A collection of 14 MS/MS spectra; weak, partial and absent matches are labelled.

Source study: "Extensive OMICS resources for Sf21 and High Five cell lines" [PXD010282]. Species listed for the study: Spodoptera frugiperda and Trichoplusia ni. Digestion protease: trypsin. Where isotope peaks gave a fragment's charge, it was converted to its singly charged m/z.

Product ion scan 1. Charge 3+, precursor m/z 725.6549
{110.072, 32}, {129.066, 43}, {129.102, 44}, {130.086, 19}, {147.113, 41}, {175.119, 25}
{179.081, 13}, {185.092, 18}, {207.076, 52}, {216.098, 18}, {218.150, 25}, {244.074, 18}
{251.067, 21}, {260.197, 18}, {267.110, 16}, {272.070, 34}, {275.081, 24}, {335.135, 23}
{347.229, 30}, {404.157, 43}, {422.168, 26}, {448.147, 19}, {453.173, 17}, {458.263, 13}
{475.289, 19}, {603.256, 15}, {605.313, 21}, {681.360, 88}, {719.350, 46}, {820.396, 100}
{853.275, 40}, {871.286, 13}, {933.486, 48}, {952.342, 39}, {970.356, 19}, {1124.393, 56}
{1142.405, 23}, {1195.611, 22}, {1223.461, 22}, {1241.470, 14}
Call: EC(cam)EGEHEVN(deam)GVLTNC(cam)NIAK selected as M+1 - very likely
Modified residues: carbamidomethylation on C2, deamidation on N9 and carbamidomethylation on C15
Bond coverage: 9 of 18
Assignments:
* 110.072 = imm. H
* 129.102 = y1-H2O
* 130.086 = y1-NH3
* 147.113 = y1
* 216.098 = int TN
* 218.150 = y2
* 267.110 = int EH
* 272.070 = b2-H2O
* 275.081 = int NC(cam)
* 453.173 = int EGEH
* 605.313 = y5
* 719.350 = y6
* 820.396 = y7
* 853.275 = b7-H2O
* 871.286 = b7
* 933.486 = y8
* 952.342 = b8-H2O
* 970.356 = b8
* 1124.393 = b10-H2O
* 1142.405 = b10
* 1223.461 = b11-H2O
* 1241.470 = b11

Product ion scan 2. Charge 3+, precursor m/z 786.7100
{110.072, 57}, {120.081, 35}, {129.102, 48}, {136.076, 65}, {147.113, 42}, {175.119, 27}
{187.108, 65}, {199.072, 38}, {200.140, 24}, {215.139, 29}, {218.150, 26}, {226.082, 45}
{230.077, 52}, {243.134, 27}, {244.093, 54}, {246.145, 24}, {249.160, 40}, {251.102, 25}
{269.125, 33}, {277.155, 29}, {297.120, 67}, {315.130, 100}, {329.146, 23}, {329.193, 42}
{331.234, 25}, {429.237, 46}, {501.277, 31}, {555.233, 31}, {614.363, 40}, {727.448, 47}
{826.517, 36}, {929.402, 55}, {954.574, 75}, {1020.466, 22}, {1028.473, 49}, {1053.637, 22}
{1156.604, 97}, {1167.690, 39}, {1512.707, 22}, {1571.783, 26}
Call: ESENIASLHNQIEDC(cam)DGILAK selected as M+2 - very likely
Modified residues: carbamidomethylation on C15
Bond coverage: 5 of 20
Assignments:
* 110.072 = imm. H
* 129.102 = y1-H2O
* 147.113 = y1
* 199.072 = b2-H2O
* 200.140 = y2-H2O
* 218.150 = y2
* 331.234 = y3
* 1020.466 = y9
* 1512.707 = y13

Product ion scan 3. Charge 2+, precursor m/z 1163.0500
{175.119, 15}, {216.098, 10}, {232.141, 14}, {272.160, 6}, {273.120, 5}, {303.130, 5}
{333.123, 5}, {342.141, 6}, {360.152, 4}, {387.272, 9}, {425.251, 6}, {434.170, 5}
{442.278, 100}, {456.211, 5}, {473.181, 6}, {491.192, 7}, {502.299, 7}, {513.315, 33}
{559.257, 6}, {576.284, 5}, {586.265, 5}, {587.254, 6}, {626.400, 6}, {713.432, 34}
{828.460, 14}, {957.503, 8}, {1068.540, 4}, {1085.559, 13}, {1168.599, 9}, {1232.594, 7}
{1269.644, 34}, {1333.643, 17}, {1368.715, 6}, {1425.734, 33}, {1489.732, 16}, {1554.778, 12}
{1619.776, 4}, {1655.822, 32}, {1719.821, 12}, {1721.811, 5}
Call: MSNTGITEGVTM(ox)QEDSLAPLGR selected as M+2 - near certain
Modified residues: oxidation on M12
Bond coverage: 16 of 21
Assignments:
* 175.119 = y1
* 216.098 = int NT
* 232.141 = y2
* 272.160 = int TGI
* 273.120 = int NTG
* 303.130 = int SNT
* 333.123 = b3
* 360.152 = int SNTG
* 425.251 = y4-NH3
* 434.170 = b4
* 442.278 = y4
* 473.181 = b5-H2O
* 491.192 = b5
* 513.315 = y5
* 586.265 = b6-H2O
* 587.254 = b6-NH3
* 626.400 = y6
* 713.432 = y7
* 828.460 = y8
* 957.503 = y9
* 1068.540 = y10-NH3
* 1085.559 = y10
* 1168.599 = y11-CH4SO
* 1232.594 = y11
* 1269.644 = y12-CH4SO
* 1333.643 = y12
* 1368.715 = y13-CH4SO
* 1425.734 = y14-CH4SO
* 1489.732 = y14
* 1554.778 = y15-CH4SO
* 1655.822 = y16-CH4SO
* 1719.821 = y16

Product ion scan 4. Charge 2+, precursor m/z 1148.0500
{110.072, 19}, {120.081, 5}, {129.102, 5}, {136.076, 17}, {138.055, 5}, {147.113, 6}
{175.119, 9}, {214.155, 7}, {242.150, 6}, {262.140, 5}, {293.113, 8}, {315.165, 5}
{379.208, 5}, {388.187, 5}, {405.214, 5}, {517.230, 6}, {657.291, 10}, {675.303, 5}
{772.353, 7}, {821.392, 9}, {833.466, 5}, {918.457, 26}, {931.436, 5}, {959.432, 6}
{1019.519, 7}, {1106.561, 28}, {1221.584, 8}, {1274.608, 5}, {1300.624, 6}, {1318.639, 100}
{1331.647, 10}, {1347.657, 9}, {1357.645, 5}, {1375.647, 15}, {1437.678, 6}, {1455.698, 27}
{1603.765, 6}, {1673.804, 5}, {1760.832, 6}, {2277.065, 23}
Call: QLYESAFHPDSGELQNVFGR selected as M+1 - near certain
Modified residues: none
Bond coverage: 12 of 19
Assignments:
* 110.072 = imm. H
* 120.081 = imm. F
* 136.076 = imm. Y
* 175.119 = y1
* 214.155 = a2
* 242.150 = b2
* 293.113 = int YE
* 379.208 = y3
* 388.187 = b3-NH3
* 405.214 = b3
* 517.230 = b4-NH3
* 675.303 = b6-NH3
* 833.466 = y7
* 959.432 = b8-NH3
* 1019.519 = y9
* 1106.561 = y10
* 1221.584 = y11
* 1300.624 = y12-H2O
* 1318.639 = y12
* 1437.678 = y13-H2O
* 1455.698 = y13
* 1673.804 = y15
* 1760.832 = y16

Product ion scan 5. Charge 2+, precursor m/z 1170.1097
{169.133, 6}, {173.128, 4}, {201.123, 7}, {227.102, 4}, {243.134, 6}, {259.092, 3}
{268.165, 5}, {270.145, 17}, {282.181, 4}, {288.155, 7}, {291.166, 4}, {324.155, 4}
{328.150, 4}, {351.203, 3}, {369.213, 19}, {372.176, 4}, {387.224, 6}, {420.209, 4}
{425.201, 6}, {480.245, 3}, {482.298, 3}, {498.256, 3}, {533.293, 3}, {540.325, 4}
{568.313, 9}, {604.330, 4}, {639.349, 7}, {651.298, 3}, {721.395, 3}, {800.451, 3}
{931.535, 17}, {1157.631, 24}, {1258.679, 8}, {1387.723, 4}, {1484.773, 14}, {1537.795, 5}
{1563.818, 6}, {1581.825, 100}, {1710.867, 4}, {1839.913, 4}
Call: SLSVIEEPPETPEPLGQFITR - near certain
Modified residues: none
Bond coverage: 12 of 20
Assignments:
* 173.128 = a2
* 201.123 = b2
* 227.102 = int EP
* 243.134 = int IE
* 259.092 = int EE
* 268.165 = int PLG
* 270.145 = b3-H2O
* 288.155 = b3
* 324.155 = int EPP
* 328.150 = int PET
* 369.213 = b4-H2O
* 372.176 = int IEE
* 387.224 = b4
* 425.201 = int PPET
* 482.298 = b5-H2O
* 651.298 = int PPETPE
* 721.395 = y6
* 931.535 = y8
* 1157.631 = y10
* 1258.679 = y11
* 1387.723 = y12
* 1484.773 = y13
* 1563.818 = y14-H2O
* 1581.825 = y14
* 1710.867 = y15
* 1839.913 = y16

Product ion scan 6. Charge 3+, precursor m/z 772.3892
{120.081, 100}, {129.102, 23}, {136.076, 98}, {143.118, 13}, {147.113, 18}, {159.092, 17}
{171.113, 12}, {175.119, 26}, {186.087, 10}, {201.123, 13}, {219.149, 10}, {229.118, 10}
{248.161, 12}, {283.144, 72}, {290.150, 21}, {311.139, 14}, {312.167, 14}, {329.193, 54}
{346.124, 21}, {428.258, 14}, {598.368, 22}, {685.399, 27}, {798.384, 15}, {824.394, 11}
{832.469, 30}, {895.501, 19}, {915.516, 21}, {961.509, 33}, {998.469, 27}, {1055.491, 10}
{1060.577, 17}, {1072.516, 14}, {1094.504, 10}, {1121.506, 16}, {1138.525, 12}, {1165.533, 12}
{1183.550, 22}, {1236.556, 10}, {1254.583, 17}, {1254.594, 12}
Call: WATRPADAEGQAVEFSGLVPGR selected as M+1 - near certain
Modified residues: none
Bond coverage: 12 of 21
Assignments:
* 120.081 = imm. F
* 143.118 = int AV-CO
* 159.092 = imm. W
* 171.113 = int AV
* 175.119 = y1
* 186.087 = int GQ
* 201.123 = int VE-CO
* 229.118 = int VE
* 312.167 = y3-NH3
* 329.193 = y3
* 428.258 = y4
* 598.368 = y6
* 685.399 = y7
* 798.384 = b7
* 832.469 = y8
* 961.509 = y9
* 998.469 = b9
* 1055.491 = b10
* 1060.577 = y10
* 1165.533 = b11-H2O
* 1183.550 = b11
* 1254.583 = b12

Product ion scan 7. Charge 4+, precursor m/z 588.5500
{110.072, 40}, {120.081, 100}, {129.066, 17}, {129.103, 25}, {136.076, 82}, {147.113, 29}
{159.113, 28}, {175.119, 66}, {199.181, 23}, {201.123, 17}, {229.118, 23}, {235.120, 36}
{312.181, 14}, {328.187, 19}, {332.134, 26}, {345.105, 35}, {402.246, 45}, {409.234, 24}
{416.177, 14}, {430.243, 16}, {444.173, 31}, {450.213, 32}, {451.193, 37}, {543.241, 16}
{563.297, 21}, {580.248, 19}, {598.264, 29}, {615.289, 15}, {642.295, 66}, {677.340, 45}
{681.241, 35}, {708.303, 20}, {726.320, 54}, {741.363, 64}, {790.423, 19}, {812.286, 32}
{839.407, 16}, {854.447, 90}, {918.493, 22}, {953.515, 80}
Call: HPDTFQIIDDNVVLVSENHR selected as M+3 - near certain
Modified residues: none
Bond coverage: 11 of 19
Assignments:
* 110.072 = imm. H
* 120.081 = imm. F
* 175.119 = y1
* 201.123 = int ID-CO
* 229.118 = int ID
* 235.120 = b2
* 312.181 = y2
* 332.134 = b3-H2O
* 345.105 = int DDN
* 444.173 = int DDNV
* 451.193 = b4
* 580.248 = b5-H2O
* 598.264 = b5
* 642.295 = y5
* 708.303 = b6-H2O
* 726.320 = b6
* 741.363 = y6
* 839.407 = b7
* 854.447 = y7
* 953.515 = y8

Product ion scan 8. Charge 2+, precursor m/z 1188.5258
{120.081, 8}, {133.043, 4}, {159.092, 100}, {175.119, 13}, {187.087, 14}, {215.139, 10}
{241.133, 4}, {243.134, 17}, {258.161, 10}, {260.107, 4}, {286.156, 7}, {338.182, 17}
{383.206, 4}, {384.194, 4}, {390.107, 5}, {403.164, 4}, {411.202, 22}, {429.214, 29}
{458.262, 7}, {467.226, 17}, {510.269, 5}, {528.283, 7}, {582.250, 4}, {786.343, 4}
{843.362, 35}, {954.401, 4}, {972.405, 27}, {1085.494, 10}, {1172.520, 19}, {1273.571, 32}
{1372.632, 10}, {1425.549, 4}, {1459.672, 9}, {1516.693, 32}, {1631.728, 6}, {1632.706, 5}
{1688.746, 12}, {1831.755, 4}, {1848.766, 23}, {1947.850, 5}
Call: ELWVC(cam)GN(deam)GSVTSIEGGFDEYR - near certain
Modified residues: carbamidomethylation on C5 and deamidation on N7
Bond coverage: 18 of 20
Assignments:
* 120.081 = imm. F
* 133.043 = imm. C(cam)
* 159.092 = imm. W
* 175.119 = y1
* 215.139 = a2
* 243.134 = b2
* 258.161 = int WV-CO
* 260.107 = int VC(cam)
* 286.156 = int WV
* 338.182 = y2
* 390.107 = int C(cam)GN(deam)G
* 411.202 = b3-H2O
* 429.214 = b3
* 467.226 = y3
* 510.269 = b4-H2O
* 528.283 = b4
* 582.250 = y4
* 786.343 = y6
* 843.362 = y7
* 954.401 = y8-H2O
* 972.405 = y8
* 1085.494 = y9
* 1172.520 = y10
* 1273.571 = y11
* 1372.632 = y12
* 1459.672 = y13
* 1516.693 = y14
* 1631.728 = y15
* 1688.746 = y16
* 1831.755 = y17-NH3
* 1848.766 = y17
* 1947.850 = y18

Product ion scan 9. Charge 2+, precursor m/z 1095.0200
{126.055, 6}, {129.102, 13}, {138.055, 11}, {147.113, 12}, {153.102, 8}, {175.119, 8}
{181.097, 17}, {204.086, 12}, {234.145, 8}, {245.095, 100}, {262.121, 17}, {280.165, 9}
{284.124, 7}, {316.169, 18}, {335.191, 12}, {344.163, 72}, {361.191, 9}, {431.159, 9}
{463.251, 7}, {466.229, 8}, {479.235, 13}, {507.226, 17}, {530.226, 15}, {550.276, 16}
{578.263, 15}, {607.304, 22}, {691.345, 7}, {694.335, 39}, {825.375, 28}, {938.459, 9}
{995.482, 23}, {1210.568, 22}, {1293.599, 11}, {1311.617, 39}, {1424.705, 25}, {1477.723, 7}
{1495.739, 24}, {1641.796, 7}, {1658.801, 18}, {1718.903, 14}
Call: GEPM(ox)VYALTNTGLMSGSQTSK selected as M+1 - near certain
Modified residues: oxidation on M4
Bond coverage: 17 of 20
Assignments:
* 129.102 = y1-H2O
* 147.113 = y1
* 234.145 = y2
* 245.095 = int PM(ox)
* 284.124 = b3
* 335.191 = y3
* 344.163 = int PM(ox)V
* 431.159 = b4
* 463.251 = y4
* 466.229 = b5-CH4SO
* 507.226 = int PM(ox)VY
* 530.226 = b5
* 550.276 = y5
* 578.263 = int PM(ox)VYA
* 607.304 = y6
* 691.345 = int PM(ox)VYAL
* 694.335 = y7
* 825.375 = y8
* 938.459 = y9
* 995.482 = y10
* 1210.568 = y12
* 1293.599 = y13-H2O
* 1311.617 = y13
* 1424.705 = y14
* 1477.723 = y15-H2O
* 1495.739 = y15
* 1658.801 = y16

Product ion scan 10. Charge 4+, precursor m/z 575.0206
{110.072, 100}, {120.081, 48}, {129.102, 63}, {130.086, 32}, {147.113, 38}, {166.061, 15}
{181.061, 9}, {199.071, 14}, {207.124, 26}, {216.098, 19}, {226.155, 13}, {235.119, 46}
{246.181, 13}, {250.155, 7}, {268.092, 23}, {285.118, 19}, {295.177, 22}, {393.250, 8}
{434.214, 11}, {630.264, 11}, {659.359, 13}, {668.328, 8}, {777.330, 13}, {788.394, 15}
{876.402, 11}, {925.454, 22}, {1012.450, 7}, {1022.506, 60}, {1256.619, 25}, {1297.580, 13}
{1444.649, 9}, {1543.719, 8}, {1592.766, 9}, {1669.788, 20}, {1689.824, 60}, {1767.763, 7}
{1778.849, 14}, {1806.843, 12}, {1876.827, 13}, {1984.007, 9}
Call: SQS(ph)PKPQAHPHPHEEHFVK - near certain
Modified residues: phosphorylation on S3
Bond coverage: 11 of 18
Assignments:
* 110.072 = imm. H
* 120.081 = imm. F
* 129.102 = y1-H2O
* 130.086 = y1-NH3
* 147.113 = y1
* 199.071 = b2-NH3
* 207.124 = int HP-CO
* 216.098 = b2
* 226.155 = int PK
* 235.119 = int HP
* 246.181 = y2
* 285.118 = b3-H3PO4
* 393.250 = y3
* 434.214 = int PQAH
* 630.264 = int PHEEH
* 659.359 = int PKPQAH
* 668.328 = int PQAHPH
* 777.330 = int PHEEHF
* 788.394 = y6
* 925.454 = y7
* 1022.506 = y8
* 1256.619 = y10
* 1592.766 = y13
* 1669.788 = b15-H3PO4
* 1689.824 = y14
* 1767.763 = b15
* 1806.843 = b16-H3PO4
* 1984.007 = y17-H3PO4

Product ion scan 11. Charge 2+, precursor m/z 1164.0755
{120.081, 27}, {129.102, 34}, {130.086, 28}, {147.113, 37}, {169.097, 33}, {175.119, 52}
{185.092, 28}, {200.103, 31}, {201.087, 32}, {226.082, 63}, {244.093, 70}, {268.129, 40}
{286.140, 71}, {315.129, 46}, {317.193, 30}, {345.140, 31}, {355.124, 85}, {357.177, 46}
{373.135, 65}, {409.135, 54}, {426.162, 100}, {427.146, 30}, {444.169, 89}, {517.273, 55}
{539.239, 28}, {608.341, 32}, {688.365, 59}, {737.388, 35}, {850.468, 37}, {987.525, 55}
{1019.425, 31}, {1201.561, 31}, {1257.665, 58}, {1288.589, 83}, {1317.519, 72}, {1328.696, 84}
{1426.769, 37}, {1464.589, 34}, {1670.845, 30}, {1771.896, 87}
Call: AGALAAQGADLVSGGHFDAEAIER selected as M+1 - toss-up
Assignments:
* 120.081 = imm. F
* 175.119 = y1
* 200.103 = b3
* 688.365 = y6
* 1201.561 = y11
* 1288.589 = y12

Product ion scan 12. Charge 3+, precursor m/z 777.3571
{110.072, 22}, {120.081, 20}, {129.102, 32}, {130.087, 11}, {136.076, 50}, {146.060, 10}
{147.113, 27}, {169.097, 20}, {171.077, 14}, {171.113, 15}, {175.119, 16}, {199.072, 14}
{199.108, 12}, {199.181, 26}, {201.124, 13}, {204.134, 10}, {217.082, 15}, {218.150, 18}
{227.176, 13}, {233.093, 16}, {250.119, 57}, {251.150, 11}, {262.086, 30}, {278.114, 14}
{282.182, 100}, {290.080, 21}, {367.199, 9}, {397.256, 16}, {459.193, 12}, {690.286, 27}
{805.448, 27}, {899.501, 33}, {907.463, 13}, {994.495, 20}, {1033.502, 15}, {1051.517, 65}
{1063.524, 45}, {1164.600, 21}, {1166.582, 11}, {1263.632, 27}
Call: NYSEDSISTSTDEPYEIHLK selected as M+2 - toss-up
Assignments:
* 110.072 = imm. H
* 129.102 = y1-H2O
* 130.087 = y1-NH3
* 136.076 = imm. Y
* 147.113 = y1
* 250.119 = a2
* 278.114 = b2
* 397.256 = y3
* 899.501 = y7

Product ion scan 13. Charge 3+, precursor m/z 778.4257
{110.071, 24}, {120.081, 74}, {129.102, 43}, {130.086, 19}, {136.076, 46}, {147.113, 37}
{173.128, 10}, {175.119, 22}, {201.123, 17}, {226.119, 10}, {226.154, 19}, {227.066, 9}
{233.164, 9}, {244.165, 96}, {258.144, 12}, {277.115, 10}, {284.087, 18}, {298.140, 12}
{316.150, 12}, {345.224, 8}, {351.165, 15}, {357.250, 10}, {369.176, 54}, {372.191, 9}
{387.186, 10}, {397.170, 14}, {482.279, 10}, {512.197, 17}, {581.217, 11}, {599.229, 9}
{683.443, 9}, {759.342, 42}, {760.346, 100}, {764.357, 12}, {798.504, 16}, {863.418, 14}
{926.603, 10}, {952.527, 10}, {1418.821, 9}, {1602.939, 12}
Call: EN(deam)GLDSLLAYTEVKTVAVALPK selected as M+1 - very likely
Modified residues: deamidation on N2
Bond coverage: 7 of 21
Assignments:
* 129.102 = y1-H2O
* 130.086 = y1-NH3
* 136.076 = imm. Y
* 147.113 = y1
* 226.154 = y2-H2O
* 227.066 = b2-H2O
* 244.165 = y2
* 284.087 = b3-H2O
* 298.140 = int LDS-H2O
* 316.150 = int LDS
* 357.250 = y3
* 397.170 = b4-H2O
* 512.197 = b5-H2O
* 599.229 = b6-H2O
* 798.504 = y8
* 926.603 = y9
* 1418.821 = y13
* 1602.939 = y15

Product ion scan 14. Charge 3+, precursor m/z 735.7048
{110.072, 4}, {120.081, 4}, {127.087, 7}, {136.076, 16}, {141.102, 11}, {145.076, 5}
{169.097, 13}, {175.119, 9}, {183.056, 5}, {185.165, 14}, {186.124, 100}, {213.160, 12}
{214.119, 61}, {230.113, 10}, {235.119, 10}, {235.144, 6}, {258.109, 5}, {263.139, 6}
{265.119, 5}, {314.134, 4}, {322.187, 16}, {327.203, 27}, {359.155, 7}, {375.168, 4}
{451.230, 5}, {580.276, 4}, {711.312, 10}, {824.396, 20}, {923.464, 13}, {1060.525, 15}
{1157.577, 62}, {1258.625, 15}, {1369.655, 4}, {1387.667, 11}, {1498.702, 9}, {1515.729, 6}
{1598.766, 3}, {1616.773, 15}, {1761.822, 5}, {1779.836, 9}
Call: NVIVYTQETPHVIMEEFR - near certain
Modified residues: none
Bond coverage: 16 of 17
Assignments:
* 110.072 = imm. H
* 120.081 = imm. F
* 136.076 = imm. Y
* 175.119 = y1
* 185.165 = int VI-CO
* 186.124 = a2
* 213.160 = int VI
* 214.119 = b2
* 230.113 = int TQ
* 235.119 = int PH
* 235.144 = int VY-CO
* 258.109 = int QE
* 263.139 = int VY
* 265.119 = int YT
* 322.187 = y2
* 327.203 = b3
* 359.155 = int TQE
* 451.230 = y3
* 580.276 = y4
* 711.312 = y5
* 824.396 = y6
* 923.464 = y7
* 1060.525 = y8
* 1157.577 = y9
* 1258.625 = y10
* 1369.655 = y11-H2O
* 1387.667 = y11
* 1498.702 = y12-NH3
* 1515.729 = y12
* 1598.766 = y13-H2O
* 1616.773 = y13
* 1761.822 = y14-H2O
* 1779.836 = y14